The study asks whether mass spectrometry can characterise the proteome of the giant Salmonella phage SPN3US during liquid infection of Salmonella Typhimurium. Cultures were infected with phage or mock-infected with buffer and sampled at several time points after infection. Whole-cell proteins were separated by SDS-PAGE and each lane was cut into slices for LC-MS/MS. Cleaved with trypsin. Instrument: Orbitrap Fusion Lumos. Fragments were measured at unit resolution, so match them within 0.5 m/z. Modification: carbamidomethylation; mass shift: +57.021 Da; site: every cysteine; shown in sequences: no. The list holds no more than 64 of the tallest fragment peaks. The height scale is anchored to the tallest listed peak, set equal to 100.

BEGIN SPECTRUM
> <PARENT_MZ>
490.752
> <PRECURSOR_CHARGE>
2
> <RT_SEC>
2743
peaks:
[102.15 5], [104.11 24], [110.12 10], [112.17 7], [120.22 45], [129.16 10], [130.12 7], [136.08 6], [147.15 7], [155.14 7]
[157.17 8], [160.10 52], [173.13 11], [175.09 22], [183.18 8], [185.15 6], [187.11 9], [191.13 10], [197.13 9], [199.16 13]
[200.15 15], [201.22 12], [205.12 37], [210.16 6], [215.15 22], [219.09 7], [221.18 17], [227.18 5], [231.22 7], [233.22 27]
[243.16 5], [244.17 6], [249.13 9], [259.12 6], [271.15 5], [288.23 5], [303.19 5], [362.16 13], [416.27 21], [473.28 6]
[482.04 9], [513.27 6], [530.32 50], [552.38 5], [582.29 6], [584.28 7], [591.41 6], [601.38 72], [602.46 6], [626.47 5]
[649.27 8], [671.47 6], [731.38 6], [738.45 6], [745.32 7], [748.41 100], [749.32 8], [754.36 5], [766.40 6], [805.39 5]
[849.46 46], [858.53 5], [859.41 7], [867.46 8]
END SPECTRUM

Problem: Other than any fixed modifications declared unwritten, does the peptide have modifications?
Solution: The answer is no.

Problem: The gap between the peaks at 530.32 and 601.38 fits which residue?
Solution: The observed gap, 71.06, agrees with the residue mass of alanine (A), 71.04.

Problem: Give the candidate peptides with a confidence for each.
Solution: MTFANGALR, almost certain, 99%

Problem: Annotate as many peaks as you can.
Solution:
120.22: imm(F)
157.17: y1-H2O
175.09: y1
205.12: a2
215.15: b2-H2O
233.22: b2
271.15: y2-NH3
288.23: y2
362.16: b3-H2O
416.27: y4
482.04: p-H2O 2+
513.27: y5-NH3
530.32: y5
584.28: y6-NH3
601.38: y6
602.46: y6 iso1
731.38: y7-NH3
748.41: y7
749.32: y7 iso1
849.46: y8

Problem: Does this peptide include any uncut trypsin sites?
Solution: None were missed.

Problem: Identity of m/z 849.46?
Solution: It is y8 at m/z 849.46: the last 8 residues (TFANGALR), charge 1+.